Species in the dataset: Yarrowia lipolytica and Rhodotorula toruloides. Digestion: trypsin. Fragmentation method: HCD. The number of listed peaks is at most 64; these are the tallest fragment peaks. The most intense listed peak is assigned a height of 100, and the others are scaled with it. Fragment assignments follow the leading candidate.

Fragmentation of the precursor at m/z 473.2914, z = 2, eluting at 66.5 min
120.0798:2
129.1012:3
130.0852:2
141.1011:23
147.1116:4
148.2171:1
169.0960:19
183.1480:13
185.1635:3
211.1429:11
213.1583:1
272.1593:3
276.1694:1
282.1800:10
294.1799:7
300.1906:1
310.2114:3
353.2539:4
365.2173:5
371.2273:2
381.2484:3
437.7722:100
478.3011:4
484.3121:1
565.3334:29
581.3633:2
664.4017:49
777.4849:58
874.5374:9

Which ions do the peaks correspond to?
y1+ +K = 147.11, y2+ +F = 294.18, y3+ +A = 365.22, y4+ +L = 478.30, y5+ +S = 565.33, y6+ +V = 664.40, y7+ +L = 777.48, y8+ +P = 874.54, y8++ = 437.77, b2+ +AP = 169.10, b3+ +L = 282.18, b4+ +V = 381.25, b6+ +SL = 581.36, y1-H2O+ = 129.10, y1-NH3+ = 130.09, y2-H2O+ = 276.17, a2+ = 141.10, a4+ = 353.25, internal PL-CO = 183.15, internal LV-CO = 185.16, internal PL = 211.14, internal LV = 213.16, internal SLA = 272.16, internal LVS = 300.19, internal PLV = 310.21, internal VSLA = 371.23, immonium F = 120.08

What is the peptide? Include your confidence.
* APLVSLAFK | confident

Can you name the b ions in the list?
b2, b3, b4 and b6.

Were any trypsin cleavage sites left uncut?
None.